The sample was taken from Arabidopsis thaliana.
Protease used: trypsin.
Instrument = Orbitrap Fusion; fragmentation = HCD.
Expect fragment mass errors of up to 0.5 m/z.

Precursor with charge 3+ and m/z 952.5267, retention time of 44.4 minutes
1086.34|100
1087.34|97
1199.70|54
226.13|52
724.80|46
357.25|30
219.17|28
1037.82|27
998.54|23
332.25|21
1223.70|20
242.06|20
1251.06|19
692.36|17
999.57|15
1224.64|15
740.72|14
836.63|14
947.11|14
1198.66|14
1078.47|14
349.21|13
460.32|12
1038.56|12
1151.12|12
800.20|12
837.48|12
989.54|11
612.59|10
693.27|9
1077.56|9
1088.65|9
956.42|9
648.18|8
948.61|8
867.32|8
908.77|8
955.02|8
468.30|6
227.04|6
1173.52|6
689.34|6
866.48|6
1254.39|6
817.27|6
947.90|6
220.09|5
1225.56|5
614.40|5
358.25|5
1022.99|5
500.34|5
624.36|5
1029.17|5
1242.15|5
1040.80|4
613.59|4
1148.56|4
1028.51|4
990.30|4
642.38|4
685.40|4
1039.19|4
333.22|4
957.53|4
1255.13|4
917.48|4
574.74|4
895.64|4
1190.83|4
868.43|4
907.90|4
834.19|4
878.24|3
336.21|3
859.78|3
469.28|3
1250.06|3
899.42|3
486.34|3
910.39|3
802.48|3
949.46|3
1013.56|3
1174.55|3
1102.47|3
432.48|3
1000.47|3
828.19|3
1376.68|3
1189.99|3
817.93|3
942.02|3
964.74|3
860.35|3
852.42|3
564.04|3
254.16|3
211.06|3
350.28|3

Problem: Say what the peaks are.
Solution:
  357.25 y3
  486.34 y4
  614.40 y5
  998.54 y9
  1223.70 y11
  612.59 y11 2+
  648.18 y12 2+
  740.72 y14 2+
  1037.82 y20 2+
  692.36 y20 3+
  1086.34 y21 2+
  1198.66 y23 2+
  219.17 b2
  332.25 b3
  460.32 b4
  685.40 b6
  468.30 y4-H2O
  948.61 a9
  724.80 b14 2+ or y21 3+
  358.25 y3 M+1
  999.57 y9 M+1
  1224.64 y11 M+1

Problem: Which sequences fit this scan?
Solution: AFLQPKPPPATIDANAPKPTGEKEPLK (very high)

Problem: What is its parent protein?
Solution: Uncharacterized protein (AXX17_At3g46660, A0A384KXG3), residues 31 to 57 (shared; other genes: 2).

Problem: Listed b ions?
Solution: b2, b3, b4 and b6.

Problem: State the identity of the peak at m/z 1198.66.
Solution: m/z: 1198.66 | Ion: y23 2+ | Description: the last 23 residues (PKPPPATIDANAPKPTGEKEPLK), charge 2+